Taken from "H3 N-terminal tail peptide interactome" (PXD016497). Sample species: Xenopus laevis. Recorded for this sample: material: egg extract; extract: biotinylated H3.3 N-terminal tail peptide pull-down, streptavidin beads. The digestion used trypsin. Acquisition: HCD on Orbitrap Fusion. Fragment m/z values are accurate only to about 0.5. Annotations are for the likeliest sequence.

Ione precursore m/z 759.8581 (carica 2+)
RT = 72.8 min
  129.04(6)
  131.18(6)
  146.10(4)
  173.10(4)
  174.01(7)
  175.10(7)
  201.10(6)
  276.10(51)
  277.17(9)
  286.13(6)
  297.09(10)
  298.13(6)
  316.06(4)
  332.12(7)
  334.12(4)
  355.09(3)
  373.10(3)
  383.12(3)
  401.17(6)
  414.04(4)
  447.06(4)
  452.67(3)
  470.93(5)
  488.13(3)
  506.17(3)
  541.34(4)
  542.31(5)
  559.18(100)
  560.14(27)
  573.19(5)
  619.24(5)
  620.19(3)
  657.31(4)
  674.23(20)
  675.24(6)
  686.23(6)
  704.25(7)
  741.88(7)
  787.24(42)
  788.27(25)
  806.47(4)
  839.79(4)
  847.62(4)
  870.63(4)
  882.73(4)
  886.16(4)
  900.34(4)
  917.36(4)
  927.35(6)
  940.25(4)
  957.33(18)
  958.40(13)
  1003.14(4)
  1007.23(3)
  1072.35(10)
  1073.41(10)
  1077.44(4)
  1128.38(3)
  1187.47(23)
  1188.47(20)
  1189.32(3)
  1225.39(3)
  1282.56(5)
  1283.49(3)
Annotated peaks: y2 +TR = 276.10, y5 +PAD = 559.18, y6 +D = 674.23, y7 +I = 787.24, y8 +I = 900.34, y9 +G = 957.33, y10 +D = 1072.35, y11 +D = 1187.47, b2 +LW[+31.9898] = 332.12, b3 +D = 447.06, b5 +DG = 619.24, b10 = 1128.38, y3-H2O = 373.10, b11-H2O = 1225.39, a6 = 704.25, y5 iso1 = 560.14, y6 iso1 = 675.24, y7 iso1 = 788.27, y9 iso1 = 958.40, y11 iso1 = 1188.47
Shortlist:
1. LW[+31.9898]DDGIIDPADTR	fairly confident
Precursor mass error: +1.2 ppm
Intensity explained: 64%
Order taken from the database: L1-W2, P9-A10, T12-R13